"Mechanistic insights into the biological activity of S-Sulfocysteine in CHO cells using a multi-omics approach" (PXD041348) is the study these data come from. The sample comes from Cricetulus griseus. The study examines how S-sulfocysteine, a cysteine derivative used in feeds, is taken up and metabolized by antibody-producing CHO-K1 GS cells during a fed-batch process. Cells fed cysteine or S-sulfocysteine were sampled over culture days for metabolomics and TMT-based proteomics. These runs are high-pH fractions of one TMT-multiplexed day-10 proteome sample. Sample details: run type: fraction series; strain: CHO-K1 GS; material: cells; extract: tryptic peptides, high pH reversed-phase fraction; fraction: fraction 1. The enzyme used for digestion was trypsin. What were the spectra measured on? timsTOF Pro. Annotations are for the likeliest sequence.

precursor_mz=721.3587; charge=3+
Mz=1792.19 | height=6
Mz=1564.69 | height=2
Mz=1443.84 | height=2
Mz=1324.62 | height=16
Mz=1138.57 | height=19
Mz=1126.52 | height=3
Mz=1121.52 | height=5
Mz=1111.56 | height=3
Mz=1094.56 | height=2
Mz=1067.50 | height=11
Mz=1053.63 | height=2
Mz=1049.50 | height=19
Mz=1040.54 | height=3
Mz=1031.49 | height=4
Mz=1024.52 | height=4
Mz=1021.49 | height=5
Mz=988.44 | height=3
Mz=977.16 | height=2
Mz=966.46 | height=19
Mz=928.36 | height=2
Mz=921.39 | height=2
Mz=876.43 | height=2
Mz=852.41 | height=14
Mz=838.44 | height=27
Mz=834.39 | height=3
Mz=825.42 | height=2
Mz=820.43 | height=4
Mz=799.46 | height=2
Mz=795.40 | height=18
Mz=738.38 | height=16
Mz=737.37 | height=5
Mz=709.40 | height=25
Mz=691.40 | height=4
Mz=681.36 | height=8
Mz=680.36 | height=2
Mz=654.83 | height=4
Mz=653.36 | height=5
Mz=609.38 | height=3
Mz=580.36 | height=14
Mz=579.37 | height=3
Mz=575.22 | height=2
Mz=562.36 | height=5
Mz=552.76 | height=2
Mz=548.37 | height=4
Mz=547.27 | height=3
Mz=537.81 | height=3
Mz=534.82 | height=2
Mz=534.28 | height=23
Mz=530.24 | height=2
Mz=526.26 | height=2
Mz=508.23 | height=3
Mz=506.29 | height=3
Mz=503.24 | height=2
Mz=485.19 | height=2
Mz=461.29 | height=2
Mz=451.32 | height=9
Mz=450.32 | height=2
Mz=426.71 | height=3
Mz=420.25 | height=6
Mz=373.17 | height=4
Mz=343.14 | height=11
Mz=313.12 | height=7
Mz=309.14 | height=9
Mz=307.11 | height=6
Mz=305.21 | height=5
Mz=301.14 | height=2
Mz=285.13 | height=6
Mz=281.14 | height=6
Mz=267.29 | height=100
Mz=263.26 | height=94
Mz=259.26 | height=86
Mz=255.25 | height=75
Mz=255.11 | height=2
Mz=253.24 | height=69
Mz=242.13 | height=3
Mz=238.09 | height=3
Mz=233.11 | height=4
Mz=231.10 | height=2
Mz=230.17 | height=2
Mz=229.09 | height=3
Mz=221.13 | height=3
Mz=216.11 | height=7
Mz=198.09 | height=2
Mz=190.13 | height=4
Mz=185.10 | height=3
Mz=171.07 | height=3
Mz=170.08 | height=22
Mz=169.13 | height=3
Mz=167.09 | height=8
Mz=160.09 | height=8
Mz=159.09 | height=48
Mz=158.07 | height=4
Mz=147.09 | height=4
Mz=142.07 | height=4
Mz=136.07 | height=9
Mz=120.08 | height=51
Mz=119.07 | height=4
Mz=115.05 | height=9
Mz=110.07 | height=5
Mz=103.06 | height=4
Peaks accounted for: 451.32 y1, 580.36 y2, 709.40 y3, 838.44 y4, 1024.52 y5, 534.28 b2, 681.36 b3, 738.38 b4, 795.40 b5, 852.41 b6, 966.46 b7, 1067.50 b8, 1324.62 b10, 562.36 y2-H2O, 691.40 y3-H2O, 820.43 y4-H2O, 1049.50 b8-H2O, 1121.52 b9-NH3, 1564.69 b12-H2O, 506.29 a2, 653.36 a3, 229.09 int. GGN, 120.08 Imm-F, 159.09 Imm-W, 305.21 intact tag
Proposed peptides:
* [+304.2071]-DNFGGGNTAWEEEK[+304.2071]	near certain
Elemental formula: C82[13C]14H142N20[15N]4O32
Monoisotopic mass: 2161.0573 Da
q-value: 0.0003
Protein match: protein disulfide-isomerase (Creld1, G3GX32)
Position in protein: 66-79
Species: Cricetulus griseus
Observed mass: 2161.054 Da